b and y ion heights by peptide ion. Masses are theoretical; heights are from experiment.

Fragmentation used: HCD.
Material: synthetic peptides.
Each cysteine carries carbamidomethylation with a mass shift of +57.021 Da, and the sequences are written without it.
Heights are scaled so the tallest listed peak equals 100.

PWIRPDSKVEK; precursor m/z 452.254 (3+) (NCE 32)
147.113=39 = y1
276.155=17 = y2
284.139=15 = b2
295.679=3 = y5²⁺
375.224=10 = y3
383.206=2 = b6²⁺
397.223=2 = b3
479.769=3 = y8²⁺
490.769=14 = b8²⁺
536.311=53 = y9²⁺
540.303=9 = b9²⁺
553.325=3 = b4
590.351=9 = y5
604.825=6 = b10²⁺
629.351=100 = y10²⁺
765.404=10 = b6
802.430=9 = y7
980.531=9 = b8

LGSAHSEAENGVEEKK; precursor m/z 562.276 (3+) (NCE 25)
147.113=10 = y1
171.113=14 = b2
258.145=7 = b3
275.208=27 = y2
316.684=2 = y5²⁺
329.182=2 = b4
345.195=10 = y6²⁺
377.180=6 = b8²⁺
402.217=34 = y7²⁺
404.250=8 = y3
441.701=14 = b9²⁺
466.241=7 = b5
466.738=5 = y8²⁺
498.723=12 = b10²⁺
502.256=12 = y9²⁺
527.233=25 = b11²⁺
533.293=40 = y4
553.273=2 = b6
566.778=2 = y10²⁺
576.768=8 = b12²⁺
610.294=22 = y11²⁺
632.361=12 = y5
641.289=8 = b13²⁺
678.823=33 = y12²⁺
682.315=7 = b7
689.383=25 = y6
705.810=16 = b14²⁺
714.342=8 = y13²⁺
753.353=12 = b8
757.858=41 = y14²⁺
769.858=2 = b15²⁺
786.368=100 = y15²⁺
803.426=24 = y7
882.395=30 = b9
932.468=2 = y8
1053.460=12 = b11

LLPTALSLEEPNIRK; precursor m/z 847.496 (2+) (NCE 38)
147.113=4 = y1
227.175=14 = b2
303.214=7 = y2
416.298=5 = y3
496.313=9 = b5
599.843=2 = y10²⁺
609.397=2 = b6
627.394=90 = y5
734.412=9 = y13²⁺
756.436=42 = y6
885.479=48 = y7
998.563=34 = y8
1067.598=7 = b10
1085.595=100 = y9
1198.679=42 = y10
1269.716=34 = y11
1370.764=16 = y12
1467.817=25 = y13

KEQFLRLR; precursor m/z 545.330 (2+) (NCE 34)
175.119=100 = y1
258.145=9 = b2
288.203=24 = y2
386.203=6 = b3
416.761=97 = y6²⁺
444.304=4 = y3
481.283=27 = y7²⁺
557.388=7 = y4
646.356=6 = b5
704.457=10 = y5
802.457=9 = b6
832.515=12 = y6
915.541=16 = b7
961.558=6 = y7

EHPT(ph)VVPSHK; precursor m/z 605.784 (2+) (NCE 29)
147.113=6 = y1
267.109=100 = b2
284.172=7 = y2
364.162=3 = b3
371.204=2 = y3
468.257=46 = y4
472.734=19 = y8²⁺
532.732=4 = b9²⁺
541.263=9 = y9²⁺
545.176=2 = b4
567.325=14 = y5
644.244=3 = b5
666.393=9 = y6
743.312=12 = b6
944.460=43 = y8
1064.456=3 = b9

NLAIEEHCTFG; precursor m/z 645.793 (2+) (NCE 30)
223.108=37 = y2
228.134=100 = b2
299.171=84 = b3
412.255=9 = b4
484.186=5 = y4
621.245=24 = y5
750.288=12 = y6
807.400=4 = b7
879.330=39 = y7
967.430=8 = b8
992.414=45 = y8
1063.451=28 = y9
1068.478=27 = b9

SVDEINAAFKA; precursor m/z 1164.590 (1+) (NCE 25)
218.150=14 = y2
302.135=12 = b3
365.218=25 = y3
431.177=46 = b4
436.255=57 = y4
507.293=59 = y5
544.261=30 = b5
621.336=98 = y6
658.304=22 = b6
729.341=91 = b7
734.420=33 = y7
800.378=100 = b8
863.462=57 = y8
947.447=82 = b9
978.489=26 = y9
1075.542=27 = b10

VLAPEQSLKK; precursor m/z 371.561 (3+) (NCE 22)
147.113=4 = y1
213.160=19 = b2
275.208=2 = y2
284.197=3 = b3
366.716=1 = y6²⁺
415.243=93 = y7²⁺
450.761=100 = y8²⁺
475.324=3 = y4
507.303=19 = y9²⁺
603.382=4 = y5
732.425=7 = y6
829.478=10 = y7

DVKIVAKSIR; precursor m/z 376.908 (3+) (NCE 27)
175.119=17 = y1
215.103=8 = b2
252.169=7 = y4²⁺
287.687=8 = y5²⁺
288.203=9 = y2
337.221=12 = y6²⁺
343.198=5 = b3
375.235=86 = y3
393.763=34 = y7²⁺
421.261=2 = b8²⁺
456.282=18 = b4
457.811=100 = y8²⁺
503.330=27 = y4
507.345=5 = y9²⁺
555.350=10 = b5
574.367=29 = y5
626.387=5 = b6
673.436=27 = y6
786.520=9 = y7

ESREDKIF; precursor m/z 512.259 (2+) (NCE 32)
166.086=44 = y1
279.170=13 = y2
373.183=11 = b3
429.719=52 = b7²⁺
447.738=6 = y7²⁺
617.253=26 = b5
745.348=100 = b6
858.432=13 = b7